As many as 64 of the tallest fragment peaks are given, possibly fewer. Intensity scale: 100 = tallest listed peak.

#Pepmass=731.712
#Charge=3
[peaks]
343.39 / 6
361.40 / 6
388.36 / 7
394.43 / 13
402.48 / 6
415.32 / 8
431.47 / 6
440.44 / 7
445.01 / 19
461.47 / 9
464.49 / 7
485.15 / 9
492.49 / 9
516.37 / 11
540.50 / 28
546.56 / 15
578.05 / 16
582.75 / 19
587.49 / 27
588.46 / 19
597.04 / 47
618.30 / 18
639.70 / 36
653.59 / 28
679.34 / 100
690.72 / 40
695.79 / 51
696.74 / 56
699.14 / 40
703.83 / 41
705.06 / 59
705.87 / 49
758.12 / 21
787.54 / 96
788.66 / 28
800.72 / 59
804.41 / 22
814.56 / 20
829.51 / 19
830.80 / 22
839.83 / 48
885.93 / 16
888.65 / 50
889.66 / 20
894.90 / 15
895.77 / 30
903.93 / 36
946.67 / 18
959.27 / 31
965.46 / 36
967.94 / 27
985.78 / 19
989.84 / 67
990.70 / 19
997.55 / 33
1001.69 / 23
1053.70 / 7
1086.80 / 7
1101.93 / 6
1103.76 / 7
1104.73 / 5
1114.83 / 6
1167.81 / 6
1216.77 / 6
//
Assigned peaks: 461.47 = y4, 787.54 = y8, 394.43 = y8 2+, 888.65 = y9 +T, 445.01 = y9 2+, 1001.69 = y10 +L, 1114.83 = y11 +L, 804.41 = y15 2+, 839.83 = y16 2+ +A, 903.93 = y17 2+ +Q, 967.94 = y18 2+ +Q, 388.36 = b3 +[+57.0215]-SDQ, 516.37 = b4 +Q, 587.49 = b5 +A, 814.56 = b7 +QV, 540.50 = b9 2+ +HQ, 597.04 = b10 2+ +L, 653.59 = b11 2+ +L, 703.83 = b12 2+ +T, 492.49 = y10-H2O 2+, 894.90 = y17-H2O 2+, 690.72 = y13 2+ or y7, 788.66 = y8 M+1, 889.66 = y9 M+1
Putative peptide: [+57.0215]-SDQQAQVHQLLTPASAISNK
Conf.: toss-up
Could also be: SD[+57.0215]QQAQVHQLLTPASAISNK (toss-up)
Same sequence; the site is what is uncertain.
From protein: Trinucleotide repeat-containing gene 6A protein (TNRC6A, Q8NDV7); Observed mass: 2192.114 Da

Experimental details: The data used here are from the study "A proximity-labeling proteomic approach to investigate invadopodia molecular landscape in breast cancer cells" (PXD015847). Sample: Homo sapiens. Conditions of this sample: strain: MDA-MB-231; material: cells; extract: avidin pulldown of biotinylated proteins. The proteins underwent trypsin digestion. Instrument | LTQ Orbitrap Velos. Low-resolution MS/MS; allow 0.5 m/z on fragment masses.